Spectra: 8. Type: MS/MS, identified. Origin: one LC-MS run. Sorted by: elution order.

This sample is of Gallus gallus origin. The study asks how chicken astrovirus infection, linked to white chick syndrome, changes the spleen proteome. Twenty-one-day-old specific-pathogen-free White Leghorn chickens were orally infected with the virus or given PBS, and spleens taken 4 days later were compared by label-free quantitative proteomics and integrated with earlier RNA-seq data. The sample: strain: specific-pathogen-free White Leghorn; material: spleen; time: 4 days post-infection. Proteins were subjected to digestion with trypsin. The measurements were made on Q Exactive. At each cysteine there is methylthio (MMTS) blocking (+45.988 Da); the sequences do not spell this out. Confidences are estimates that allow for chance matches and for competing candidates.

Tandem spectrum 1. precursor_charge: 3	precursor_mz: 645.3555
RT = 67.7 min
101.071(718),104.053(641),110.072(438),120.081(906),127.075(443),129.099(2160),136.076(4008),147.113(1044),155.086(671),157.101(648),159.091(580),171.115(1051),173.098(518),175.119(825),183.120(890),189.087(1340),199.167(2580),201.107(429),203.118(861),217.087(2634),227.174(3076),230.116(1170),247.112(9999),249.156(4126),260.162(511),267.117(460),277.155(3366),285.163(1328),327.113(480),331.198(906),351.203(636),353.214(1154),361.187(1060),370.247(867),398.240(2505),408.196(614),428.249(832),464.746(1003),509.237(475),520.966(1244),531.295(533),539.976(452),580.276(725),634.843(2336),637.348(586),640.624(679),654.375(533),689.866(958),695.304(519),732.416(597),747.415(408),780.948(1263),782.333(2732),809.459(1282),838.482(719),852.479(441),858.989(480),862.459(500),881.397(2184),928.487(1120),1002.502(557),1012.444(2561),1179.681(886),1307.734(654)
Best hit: SEVGPGVQGQLSRPPLPSK at M+1
Confidence: 90%
Modified residues: none; Intensity explained: 13%
Assigned peaks:
a2: 189.087
y16^2+: 809.459
y15^2+: 780.948
y1: 147.113
y3: 331.198
y11: 1179.681
imm Q: 101.071
y12: 1307.734
y14^2+: 732.416
y12^2+: 654.375
y17^2+: 858.989
b6-H2O: 509.237
y16^3+: 539.976

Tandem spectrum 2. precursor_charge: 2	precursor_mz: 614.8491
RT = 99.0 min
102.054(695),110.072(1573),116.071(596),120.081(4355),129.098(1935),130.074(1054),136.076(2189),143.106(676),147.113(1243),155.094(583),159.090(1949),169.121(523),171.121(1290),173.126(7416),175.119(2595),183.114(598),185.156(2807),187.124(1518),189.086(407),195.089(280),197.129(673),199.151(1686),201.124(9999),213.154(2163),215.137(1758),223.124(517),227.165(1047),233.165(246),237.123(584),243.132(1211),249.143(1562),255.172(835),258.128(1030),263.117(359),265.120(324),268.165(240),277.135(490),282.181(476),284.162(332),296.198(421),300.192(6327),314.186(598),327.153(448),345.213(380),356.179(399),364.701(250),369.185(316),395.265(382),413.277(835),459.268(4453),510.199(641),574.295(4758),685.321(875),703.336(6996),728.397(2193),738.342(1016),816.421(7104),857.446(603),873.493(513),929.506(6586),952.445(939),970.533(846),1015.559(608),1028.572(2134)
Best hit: SLVLLEN(+0.98)GNLR
Confidence: 99%
Modified residues: deamidation on N7; Intensity explained: 52%
Assigned peaks:
b2: 201.124
y7: 816.421
y6: 703.336
y8: 929.506
b3: 300.192
y5: 574.295
y4: 459.268
y1: 175.119
y9: 1028.572
int(LE-CO): 215.137
int(LE): 243.132
y6-H2O: 685.321
b4: 413.277
imm E: 102.054
b2-H2O: 183.114
b3-H2O: 282.181
b4-H2O: 395.265

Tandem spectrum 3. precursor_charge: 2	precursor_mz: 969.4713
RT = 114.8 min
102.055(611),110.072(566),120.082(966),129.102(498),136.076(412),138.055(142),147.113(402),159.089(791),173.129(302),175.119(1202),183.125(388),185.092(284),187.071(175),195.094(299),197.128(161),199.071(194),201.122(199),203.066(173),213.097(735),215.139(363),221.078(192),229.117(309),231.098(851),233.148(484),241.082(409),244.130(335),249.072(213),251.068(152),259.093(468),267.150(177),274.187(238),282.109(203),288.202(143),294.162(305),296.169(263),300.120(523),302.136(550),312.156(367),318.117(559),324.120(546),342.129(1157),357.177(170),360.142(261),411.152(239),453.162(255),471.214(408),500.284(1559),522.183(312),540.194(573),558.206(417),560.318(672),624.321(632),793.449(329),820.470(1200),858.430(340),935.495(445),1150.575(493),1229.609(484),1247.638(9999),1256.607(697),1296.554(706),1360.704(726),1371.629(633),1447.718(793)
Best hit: EETESLPSQDFLGSLQR at M+2
Confidence: 99%
Modified residues: none; Intensity explained: 55%
Assigned peaks:
y11: 1247.638
y1: 175.119
y7: 820.470
b3-H2O: 342.129
imm F: 120.082
a2: 231.098
y12: 1360.704
y5: 560.318
y11^2+: 624.321
a1: 102.055
y10: 1150.575
y11-H2O: 1229.609
b2: 259.093
y8: 935.495
b5-H2O: 558.206
b2-H2O: 241.082
int(SL-CO): 173.129
int(PS): 185.092
b3: 360.142
int(SL): 201.122

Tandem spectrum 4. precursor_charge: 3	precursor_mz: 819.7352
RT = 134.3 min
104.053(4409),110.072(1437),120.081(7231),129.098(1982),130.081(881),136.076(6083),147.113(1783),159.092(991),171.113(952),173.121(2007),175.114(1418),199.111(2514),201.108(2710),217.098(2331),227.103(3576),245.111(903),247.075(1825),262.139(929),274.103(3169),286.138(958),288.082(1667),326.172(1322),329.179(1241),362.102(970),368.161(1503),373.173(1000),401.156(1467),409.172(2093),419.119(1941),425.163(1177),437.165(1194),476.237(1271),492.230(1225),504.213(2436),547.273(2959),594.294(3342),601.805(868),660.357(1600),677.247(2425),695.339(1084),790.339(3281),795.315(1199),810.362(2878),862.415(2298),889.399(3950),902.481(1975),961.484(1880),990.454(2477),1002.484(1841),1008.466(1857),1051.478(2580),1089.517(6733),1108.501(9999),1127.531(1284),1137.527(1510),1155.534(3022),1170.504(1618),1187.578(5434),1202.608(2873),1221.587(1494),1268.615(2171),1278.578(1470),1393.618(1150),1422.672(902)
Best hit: SLDIHEDPTFIPEVAAEVTEDK at M+2
Confidence: 90%
Modified residues: none; Intensity explained: 33%
Assigned peaks:
imm F: 120.081
y11: 1187.578
b8-H2O: 889.399
y11^2+: 594.294
b10: 1155.534
b7: 810.362
b9-H2O: 990.454
y8: 862.415
b11: 1268.615
y9: 961.484
b9: 1008.466
y1: 147.113
b10-H2O: 1137.527
imm H: 110.072
int(PEV): 326.172
a10: 1127.531
y4: 492.230
b6: 695.339
y3-H2O: 373.173
y2: 262.139
y2-NH3: 245.111

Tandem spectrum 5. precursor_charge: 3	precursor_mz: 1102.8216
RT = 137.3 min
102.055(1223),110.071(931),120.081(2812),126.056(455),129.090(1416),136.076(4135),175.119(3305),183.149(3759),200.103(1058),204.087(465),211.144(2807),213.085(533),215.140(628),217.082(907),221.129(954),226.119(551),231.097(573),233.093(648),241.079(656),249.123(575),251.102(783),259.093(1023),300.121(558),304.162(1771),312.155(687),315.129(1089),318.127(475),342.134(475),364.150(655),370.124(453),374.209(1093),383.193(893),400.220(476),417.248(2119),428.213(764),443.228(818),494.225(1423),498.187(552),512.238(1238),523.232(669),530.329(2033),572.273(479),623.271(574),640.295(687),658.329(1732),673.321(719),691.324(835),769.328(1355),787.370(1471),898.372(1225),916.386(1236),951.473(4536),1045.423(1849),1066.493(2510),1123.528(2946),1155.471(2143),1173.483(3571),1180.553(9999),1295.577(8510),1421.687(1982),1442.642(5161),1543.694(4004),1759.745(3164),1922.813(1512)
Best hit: QADLTEEEEQPIYSETFDGGDYEELLER at M+1
Confidence: 99%
Modified residues: none; Intensity explained: 85%
Assigned peaks:
y10: 1180.553
y11: 1295.577
y12: 1442.642
y7: 951.473
imm Y: 136.076
y13: 1543.694
int(PI-CO): 183.149
b10: 1173.483
y1: 175.119
y15: 1759.745
y9: 1123.528
imm F: 120.081
int(PI): 211.144
y8: 1066.493
b10-H2O: 1155.471
y3: 417.248
y4: 530.329
b9: 1045.423
y2: 304.162
y16: 1922.813
b7-H2O: 769.328
b5-NH3: 512.238
b8: 916.386
b8-H2O: 898.372
imm E: 102.055
int(PIY): 374.209
b3: 315.129
b2: 200.103
int(EE): 259.093
int(TF-CO): 221.129
int(SE): 217.082
int(PIYSET): 691.324
int(YS): 251.102
b4: 428.213
b6-H2O: 640.295
int(TFD): 364.150
int(YS-H2O): 233.093
int(LT): 215.140
int(TF): 249.123
int(TE): 231.097
int(SET-H2O): 300.121
int(QP): 226.119
int(TE-H2O): 213.085
y3-NH3: 400.220
int(SET): 318.127

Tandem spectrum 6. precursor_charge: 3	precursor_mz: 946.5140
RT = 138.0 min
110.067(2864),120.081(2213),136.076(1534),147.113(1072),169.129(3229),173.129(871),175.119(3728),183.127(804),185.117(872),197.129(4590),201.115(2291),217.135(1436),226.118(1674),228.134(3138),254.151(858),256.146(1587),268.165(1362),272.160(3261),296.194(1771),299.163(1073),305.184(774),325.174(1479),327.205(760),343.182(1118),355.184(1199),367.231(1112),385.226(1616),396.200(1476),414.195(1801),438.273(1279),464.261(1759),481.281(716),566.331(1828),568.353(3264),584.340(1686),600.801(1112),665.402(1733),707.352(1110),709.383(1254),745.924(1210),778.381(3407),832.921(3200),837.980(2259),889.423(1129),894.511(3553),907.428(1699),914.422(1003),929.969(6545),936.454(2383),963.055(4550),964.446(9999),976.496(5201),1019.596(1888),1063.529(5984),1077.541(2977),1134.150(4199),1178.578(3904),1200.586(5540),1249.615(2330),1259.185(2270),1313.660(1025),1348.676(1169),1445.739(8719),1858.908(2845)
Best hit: SIAIAAGVPVVPGTSAPVATLGEAQDFAAR at M+1
Confidence: 90%
Modified residues: none; Intensity explained: 51%
Assigned peaks:
y9: 964.446
y14: 1445.739
y19^2+: 929.969
int(VP): 197.129
y11: 1178.578
y1: 175.119
y7: 778.381
b3: 272.160
int(AGV): 228.134
y10: 1077.541
y19: 1858.908
y12: 1249.615
imm F: 120.081
b7-H2O: 566.331
int(PGTSA): 414.195
int(VPV): 296.194
y4: 464.261
b8-H2O: 665.402
y8: 907.428
b7: 584.340
int(APV): 268.165
b5-H2O: 438.273
y13: 1348.676
y8-H2O: 889.423
b4-H2O: 367.231
y6: 707.352
a2: 173.129
b3-H2O: 254.151
int(AIAA): 327.205

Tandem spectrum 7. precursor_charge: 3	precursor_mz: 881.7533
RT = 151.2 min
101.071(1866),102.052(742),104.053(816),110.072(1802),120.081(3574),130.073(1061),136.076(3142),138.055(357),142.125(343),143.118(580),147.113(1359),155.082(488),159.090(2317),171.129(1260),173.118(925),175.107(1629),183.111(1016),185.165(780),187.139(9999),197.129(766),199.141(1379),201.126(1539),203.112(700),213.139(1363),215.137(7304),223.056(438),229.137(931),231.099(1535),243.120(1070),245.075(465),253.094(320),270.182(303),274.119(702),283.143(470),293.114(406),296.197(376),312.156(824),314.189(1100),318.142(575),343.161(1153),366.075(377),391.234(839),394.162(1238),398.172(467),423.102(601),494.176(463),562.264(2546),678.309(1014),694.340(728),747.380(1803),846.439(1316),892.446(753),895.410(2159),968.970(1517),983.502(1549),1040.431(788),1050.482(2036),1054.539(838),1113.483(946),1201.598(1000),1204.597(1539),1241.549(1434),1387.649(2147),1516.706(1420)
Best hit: TLVTEYFSWEGEFAHVGKPFNQG
Confidence: 99%
Modified residues: none; Intensity explained: 52%
Assigned peaks:
b2: 215.137
imm F: 120.081
imm Y: 136.076
y5: 562.264
imm W: 159.090
y16^2+: 895.410
y13: 1387.649
y18^2+: 1050.482
imm Q: 101.071
y7: 747.380
imm H: 110.072
y9: 983.502
int(TE): 231.099
y17^2+: 968.970
y14: 1516.706
y8: 846.439
int(TEY): 394.162
y11: 1201.598
y10: 1054.539
b2-H2O: 197.129
y13^2+: 694.340
int(SW): 274.119
y3: 318.142
int(YFS): 398.172
int(EY): 293.114
b3-H2O: 296.197

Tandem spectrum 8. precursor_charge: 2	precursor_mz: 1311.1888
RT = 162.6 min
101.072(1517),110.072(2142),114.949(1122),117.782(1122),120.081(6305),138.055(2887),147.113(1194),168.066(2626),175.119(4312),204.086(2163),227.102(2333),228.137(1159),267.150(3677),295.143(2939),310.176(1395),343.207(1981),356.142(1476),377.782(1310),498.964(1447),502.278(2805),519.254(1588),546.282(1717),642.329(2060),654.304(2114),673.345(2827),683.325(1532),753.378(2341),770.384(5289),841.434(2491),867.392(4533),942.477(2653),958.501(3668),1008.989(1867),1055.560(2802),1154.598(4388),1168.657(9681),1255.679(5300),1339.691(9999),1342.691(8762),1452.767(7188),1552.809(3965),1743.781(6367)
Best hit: AGLGPEEVSEVVLGQVLTAGAGQNPAR at M+2
Confidence: 90%
Modified residues: none; Intensity explained: 33%
Assigned peaks:
y14: 1339.691
y15: 1452.767
y8: 770.384
y1: 175.119
y11: 1055.560
y10: 942.477
y9: 841.434
b8: 753.378
b7: 654.304
y6: 642.329
y3: 343.207
a2: 101.072
int(PEE): 356.142